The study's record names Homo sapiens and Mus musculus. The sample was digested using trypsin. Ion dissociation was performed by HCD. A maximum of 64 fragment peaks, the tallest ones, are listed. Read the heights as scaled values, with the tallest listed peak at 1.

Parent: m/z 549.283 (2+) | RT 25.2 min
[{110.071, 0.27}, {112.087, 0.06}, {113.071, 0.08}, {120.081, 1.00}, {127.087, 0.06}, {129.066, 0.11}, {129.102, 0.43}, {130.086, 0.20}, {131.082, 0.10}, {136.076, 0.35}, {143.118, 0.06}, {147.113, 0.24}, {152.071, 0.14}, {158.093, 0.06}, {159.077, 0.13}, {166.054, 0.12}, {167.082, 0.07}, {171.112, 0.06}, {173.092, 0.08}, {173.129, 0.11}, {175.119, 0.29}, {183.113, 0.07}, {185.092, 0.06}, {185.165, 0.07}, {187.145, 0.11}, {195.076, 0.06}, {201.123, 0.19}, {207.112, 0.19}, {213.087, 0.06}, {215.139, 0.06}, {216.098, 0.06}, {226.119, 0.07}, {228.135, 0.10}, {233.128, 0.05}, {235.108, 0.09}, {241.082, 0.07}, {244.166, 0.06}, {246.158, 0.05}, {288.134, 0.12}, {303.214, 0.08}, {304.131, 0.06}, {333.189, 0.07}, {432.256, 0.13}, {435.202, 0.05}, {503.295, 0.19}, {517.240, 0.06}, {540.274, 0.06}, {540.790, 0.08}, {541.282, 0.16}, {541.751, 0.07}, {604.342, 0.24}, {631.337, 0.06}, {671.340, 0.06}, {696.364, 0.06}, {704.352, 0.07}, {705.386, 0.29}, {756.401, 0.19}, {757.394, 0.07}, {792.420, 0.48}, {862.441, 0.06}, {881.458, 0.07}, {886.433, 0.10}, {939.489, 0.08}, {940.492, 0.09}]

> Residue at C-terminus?
R, that is, arginine.

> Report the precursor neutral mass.
1096.551 Da, i.e. (m/z − 1.00728) × 2.

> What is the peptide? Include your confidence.
ASFSTTAVSAR
P(correct): 99%
Alternative assignments: nothing close

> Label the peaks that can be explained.
175.119  y_1 +R
246.158  y_2 +A
333.189  y_3 +S
432.256  y_4 +V
503.295  y_5 +A
604.342  y_6 +T
705.386  y_7 +T
792.420  y_8 +S
939.489  y_9 +F
159.077  b_2 +AS
158.093  y_1-NH3
288.134  b_3-H2O
131.082  a_2
540.274  p-H2O²⁺
112.087  imm(R-NH3)
120.081  imm(F)
940.492  y_9 M+1